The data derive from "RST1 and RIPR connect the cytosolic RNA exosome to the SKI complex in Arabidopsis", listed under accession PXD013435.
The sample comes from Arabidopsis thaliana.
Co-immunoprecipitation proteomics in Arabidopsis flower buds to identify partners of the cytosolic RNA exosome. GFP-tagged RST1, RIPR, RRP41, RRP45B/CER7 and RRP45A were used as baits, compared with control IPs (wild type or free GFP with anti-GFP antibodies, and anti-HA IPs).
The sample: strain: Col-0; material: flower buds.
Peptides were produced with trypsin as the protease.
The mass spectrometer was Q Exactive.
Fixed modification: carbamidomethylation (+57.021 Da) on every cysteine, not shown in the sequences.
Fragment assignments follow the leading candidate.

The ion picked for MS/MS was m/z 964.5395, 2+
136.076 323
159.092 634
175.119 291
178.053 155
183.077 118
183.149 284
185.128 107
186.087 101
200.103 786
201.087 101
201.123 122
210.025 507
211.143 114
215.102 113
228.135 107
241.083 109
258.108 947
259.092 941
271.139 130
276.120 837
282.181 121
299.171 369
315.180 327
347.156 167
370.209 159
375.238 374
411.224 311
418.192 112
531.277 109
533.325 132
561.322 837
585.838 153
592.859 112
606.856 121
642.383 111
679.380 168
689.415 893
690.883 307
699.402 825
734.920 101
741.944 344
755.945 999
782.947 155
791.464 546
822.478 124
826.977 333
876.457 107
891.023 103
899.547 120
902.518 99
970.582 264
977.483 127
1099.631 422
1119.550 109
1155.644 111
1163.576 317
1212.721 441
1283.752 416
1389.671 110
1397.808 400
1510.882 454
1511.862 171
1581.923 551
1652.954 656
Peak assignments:
y2	276.120
y3	347.156
y4	418.192
y5	531.277
b3	375.238
b4	561.322
b5	689.415
b7	899.547
b8	970.582
b9	1099.631
b10	1212.721
b10(2+)	606.856
b11	1283.752
b11(2+)	642.383
b12	1397.808
b12(2+)	699.402
b13	1510.882
b13(2+)	755.945
b14	1581.923
b14(2+)	791.464
b15	1652.954
b15(2+)	826.977
b16(2+)	891.023
y2-H2O	258.108
y2-NH3	259.092
b12-NH3(2+)	690.883
b14-NH3(2+)	782.947
a4	533.325
AE-H2O internal	183.077
PL-CO internal	183.149
LA internal	185.128
AN internal	186.087
AQ internal	200.103
AE internal	201.087
PL internal	211.143
NL internal	228.135
AAQ internal	271.139
PLA internal	282.181
IAN internal	299.171
WK internal	315.180
ANLA internal	370.209
PLAE internal	411.224
Imm-W	159.092
Call: KFVWKPLAEIANLAAQE - confident, 99%
Share of listed intensity explained: 81% | Bond coverage: 13 of 16 | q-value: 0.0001 | Protein: NAD(P)H-quinone oxidoreductase subunit N, chloroplastic (ndhN, Q9LVM2) | Organism: Arabidopsis thaliana | Neutral mass: 1927.064 Da | Residues whose order the peaks leave open: K1-V3, P6-L7